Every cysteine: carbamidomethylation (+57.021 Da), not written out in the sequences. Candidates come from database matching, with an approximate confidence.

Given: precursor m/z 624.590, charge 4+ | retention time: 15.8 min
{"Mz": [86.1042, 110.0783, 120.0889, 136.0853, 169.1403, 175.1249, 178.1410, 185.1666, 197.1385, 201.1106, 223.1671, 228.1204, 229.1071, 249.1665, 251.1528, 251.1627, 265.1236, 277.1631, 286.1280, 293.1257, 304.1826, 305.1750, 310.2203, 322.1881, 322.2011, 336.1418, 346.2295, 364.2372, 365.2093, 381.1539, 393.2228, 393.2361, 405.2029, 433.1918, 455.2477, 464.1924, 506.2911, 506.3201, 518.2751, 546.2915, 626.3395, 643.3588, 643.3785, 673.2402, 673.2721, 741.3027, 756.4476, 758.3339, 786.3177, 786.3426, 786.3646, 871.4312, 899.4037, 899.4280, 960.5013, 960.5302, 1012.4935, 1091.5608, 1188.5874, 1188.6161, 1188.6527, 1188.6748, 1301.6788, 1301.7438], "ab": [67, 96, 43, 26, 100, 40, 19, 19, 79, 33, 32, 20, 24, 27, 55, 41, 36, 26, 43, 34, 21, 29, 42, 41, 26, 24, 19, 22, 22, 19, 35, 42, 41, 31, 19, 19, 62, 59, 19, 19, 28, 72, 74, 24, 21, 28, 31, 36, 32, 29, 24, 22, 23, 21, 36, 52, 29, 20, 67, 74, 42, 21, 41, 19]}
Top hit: VPVIYEENHLLPMGFIHLAFR (0.90)
Backbone bonds with an ion: 8 of 20
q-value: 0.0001
From protein: Non-peptidase homolog YmxG (ymxG, O25371)
Protein positions: 31-51
Taxon: Helicobacter pylori
Residues the ladder does not order: V1-L10, G14-F15, H17-L18, F20-R21
Identified fragments:
- 322.19: y2
- 393.22: y3
- 643.36: y5
- 756.45: y6
- 960.53: y8
- 1091.56: y9
- 546.29: y9++
- 1188.65: y10
- 1301.74: y11
- 626.34: y5-NH3

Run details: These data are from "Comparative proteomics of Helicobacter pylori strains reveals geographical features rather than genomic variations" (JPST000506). Peptides were produced with trypsin as the protease.